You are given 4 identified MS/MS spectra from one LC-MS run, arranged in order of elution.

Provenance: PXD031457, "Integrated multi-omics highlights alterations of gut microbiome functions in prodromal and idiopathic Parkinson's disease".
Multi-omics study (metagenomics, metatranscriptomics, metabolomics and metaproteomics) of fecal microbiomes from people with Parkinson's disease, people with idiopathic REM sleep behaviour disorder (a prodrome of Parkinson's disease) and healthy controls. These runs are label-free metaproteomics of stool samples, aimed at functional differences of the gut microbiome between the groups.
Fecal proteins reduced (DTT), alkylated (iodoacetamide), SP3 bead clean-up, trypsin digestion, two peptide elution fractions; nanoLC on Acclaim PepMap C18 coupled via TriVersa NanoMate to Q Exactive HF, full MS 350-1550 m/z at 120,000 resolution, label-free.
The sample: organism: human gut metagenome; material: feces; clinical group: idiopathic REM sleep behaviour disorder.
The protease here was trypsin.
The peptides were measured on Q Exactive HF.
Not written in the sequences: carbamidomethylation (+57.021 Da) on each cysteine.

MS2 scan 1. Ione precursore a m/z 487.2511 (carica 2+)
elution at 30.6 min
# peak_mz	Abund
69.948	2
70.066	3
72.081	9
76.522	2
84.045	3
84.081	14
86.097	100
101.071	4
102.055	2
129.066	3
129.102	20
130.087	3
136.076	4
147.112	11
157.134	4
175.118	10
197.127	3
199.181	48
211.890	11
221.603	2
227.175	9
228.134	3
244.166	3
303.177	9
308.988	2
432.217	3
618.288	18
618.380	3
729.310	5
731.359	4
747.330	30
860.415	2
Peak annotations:
  84.045 immonium E-H2O
  86.097 immonium L/I
  101.071 immonium Q
  102.055 immonium E
  175.118 y1
  199.181 a2
  227.175 b2
  303.177 y2
  432.217 y3
  618.288 y5
  729.310 y6-H2O
  747.330 y6
  860.415 y7
Candidate: LLEGEEQR
Probability: 90%
Theoretical neutral mass: 972.4876 Da | Mass error: +0.0 ppm | Share of listed intensity explained: 69% | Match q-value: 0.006 | Order not fixed by the main ion series: G4-E5

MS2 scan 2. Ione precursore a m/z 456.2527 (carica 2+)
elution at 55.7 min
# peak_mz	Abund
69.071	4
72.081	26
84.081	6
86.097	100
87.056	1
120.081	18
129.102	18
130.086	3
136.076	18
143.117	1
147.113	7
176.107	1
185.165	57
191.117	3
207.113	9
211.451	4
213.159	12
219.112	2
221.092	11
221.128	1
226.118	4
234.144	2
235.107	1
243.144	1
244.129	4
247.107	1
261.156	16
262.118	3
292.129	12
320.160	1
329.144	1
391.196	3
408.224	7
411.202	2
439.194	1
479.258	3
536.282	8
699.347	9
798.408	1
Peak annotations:
  72.081 immonium V
  84.081 immonium K-NH3
  86.097 immonium L/I
  87.056 immonium N
  120.081 immonium F
  129.102 y1-H2O
  130.086 y1-NH3
  136.076 immonium Y
  147.113 y1
  185.165 a2
  191.117 internal AF-CO
  213.159 b2
  219.112 internal AF
  221.092 internal YG
  243.144 y2-H2O
  244.129 y2-NH3
  261.156 y2
  262.118 internal FN
  292.129 internal YGA
  320.160 internal VYG
  391.196 y3-NH3
  408.224 y3
  439.194 internal YGAF
  479.258 y4
  536.282 y5
  699.347 y6
  798.408 y7
Candidate: IVYGAFNK
Probability: 99%
Theoretical neutral mass: 910.4913 Da | Mass error: -0.4 ppm | Share of listed intensity explained: 92% | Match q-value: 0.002 | Order not fixed by the main ion series: none

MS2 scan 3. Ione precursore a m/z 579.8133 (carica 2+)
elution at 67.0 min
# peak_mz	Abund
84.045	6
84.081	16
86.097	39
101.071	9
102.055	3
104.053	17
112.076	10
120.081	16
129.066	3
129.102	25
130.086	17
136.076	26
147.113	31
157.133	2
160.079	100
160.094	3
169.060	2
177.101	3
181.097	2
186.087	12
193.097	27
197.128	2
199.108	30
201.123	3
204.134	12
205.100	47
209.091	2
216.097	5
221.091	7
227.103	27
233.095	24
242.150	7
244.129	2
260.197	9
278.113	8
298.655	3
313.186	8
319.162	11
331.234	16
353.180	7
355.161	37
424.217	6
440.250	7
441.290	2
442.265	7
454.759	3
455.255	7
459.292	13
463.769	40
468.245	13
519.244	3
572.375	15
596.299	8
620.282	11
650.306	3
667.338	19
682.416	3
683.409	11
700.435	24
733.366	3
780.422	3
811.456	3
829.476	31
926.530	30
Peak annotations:
  84.045 immonium E-H2O
  84.081 immonium K-NH3
  86.097 immonium L/I
  101.071 immonium Q
  102.055 immonium E
  104.053 immonium M
  129.102 y1-H2O
  130.086 y1-NH3
  147.113 y1
  181.097 internal TP-H2O
  199.108 internal TP
  205.100 a2
  209.091 internal PE-H2O
  227.103 internal PE
  233.095 b2
  242.150 internal QI
  260.197 y2
  313.186 internal IQA
  331.234 y3
  355.161 internal PEQ
  442.265 y4-NH3
  454.759 y8-H2O++
  455.255 y8-NH3++
  459.292 y4
  463.769 y8++
  468.245 internal PEQI
  572.375 y5
  596.299 internal PEQIQ
  667.338 internal PEQIQA
  683.409 y6-NH3
  700.435 y6
  829.476 y7
  926.530 y8
Candidate: MTPEQIQALK
Probability: 99%
Theoretical neutral mass: 1157.6114 Da | Mass error: +0.5 ppm | Share of listed intensity explained: 66% | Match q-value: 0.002 | Order not fixed by the main ion series: M1-T2

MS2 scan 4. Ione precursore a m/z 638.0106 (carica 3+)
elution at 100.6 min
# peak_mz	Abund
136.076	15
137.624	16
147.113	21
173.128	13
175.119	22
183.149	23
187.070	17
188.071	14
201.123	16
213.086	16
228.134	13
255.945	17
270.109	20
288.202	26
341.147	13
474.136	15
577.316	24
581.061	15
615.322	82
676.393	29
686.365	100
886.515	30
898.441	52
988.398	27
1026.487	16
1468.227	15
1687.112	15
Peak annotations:
  147.113 y1
  173.128 internal VT-CO
  187.070 internal DA
  201.123 internal VT
  213.086 internal PD
  341.147 internal PDQ
  577.316 y5
  615.322 b5
  676.393 y6
  686.365 b6
  886.515 y8
  898.441 b8
  1026.487 b9
Candidate: FRVPDAPDQPIVTEVTK
Probability: 90%
Theoretical neutral mass: 1911.0102 Da | Mass error: -0.1 ppm | Share of listed intensity explained: 63% | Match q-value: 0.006 | Order not fixed by the main ion series: F1-D5, P7-D8, P10-I11, T13-T16